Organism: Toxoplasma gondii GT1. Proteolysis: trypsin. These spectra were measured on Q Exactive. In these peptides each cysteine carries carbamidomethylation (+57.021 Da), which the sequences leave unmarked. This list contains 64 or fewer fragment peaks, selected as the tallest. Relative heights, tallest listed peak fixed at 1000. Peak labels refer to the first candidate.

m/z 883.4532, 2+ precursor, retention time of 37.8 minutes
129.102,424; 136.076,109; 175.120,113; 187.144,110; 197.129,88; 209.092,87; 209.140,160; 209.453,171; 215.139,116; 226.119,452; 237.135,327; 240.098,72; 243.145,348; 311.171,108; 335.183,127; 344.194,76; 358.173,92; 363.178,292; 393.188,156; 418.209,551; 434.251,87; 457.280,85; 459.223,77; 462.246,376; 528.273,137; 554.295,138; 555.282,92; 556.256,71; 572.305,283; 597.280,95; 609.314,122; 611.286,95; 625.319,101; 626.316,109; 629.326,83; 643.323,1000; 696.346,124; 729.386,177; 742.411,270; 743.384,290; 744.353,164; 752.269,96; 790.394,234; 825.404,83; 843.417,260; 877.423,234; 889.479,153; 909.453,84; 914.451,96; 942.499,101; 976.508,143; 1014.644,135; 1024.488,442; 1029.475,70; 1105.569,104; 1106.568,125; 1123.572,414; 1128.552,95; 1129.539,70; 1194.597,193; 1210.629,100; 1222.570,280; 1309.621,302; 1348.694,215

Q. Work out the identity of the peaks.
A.
- y5+, 643.32
- y3+, 418.21
- internal-PQ, 226.12
- y8+, 1024.49
- b10+, 1123.57
- internal-PQHV, 462.25
- internal-NK, 243.15
- internal-HV, 237.14
- y11+, 1309.62
- internal-PQH, 363.18
- b13++, 743.38
- b5+, 572.31
- b7+, 742.41
- y6+, 790.39
- y7+, 877.42
- b12+, 1348.69
- y10+, 1194.60
- internal-HV-CO, 209.14
- b8+, 889.48
- b9+, 976.51
- b5-H2O+, 554.30
- b10-H2O+ isotope, 1106.57
- b2+, 215.14
- a2+, 187.14
- b6-NH3+, 626.32
- Y immonium, 136.08
- b3-H2O+, 311.17
- b10-H2O+, 1105.57
- b5-NH3+, 555.28
- internal-NKD, 358.17
- b2-H2O+, 197.13
- b4+, 457.28
- internal-TNKD, 459.22
- internal-TNK, 344.19

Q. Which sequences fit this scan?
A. {"LTNKDAVFSFPQHVY": "99%"}

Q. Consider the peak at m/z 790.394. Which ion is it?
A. m/z 790.394: y6+, the last 6 residues (FPQHVY), charge 1+.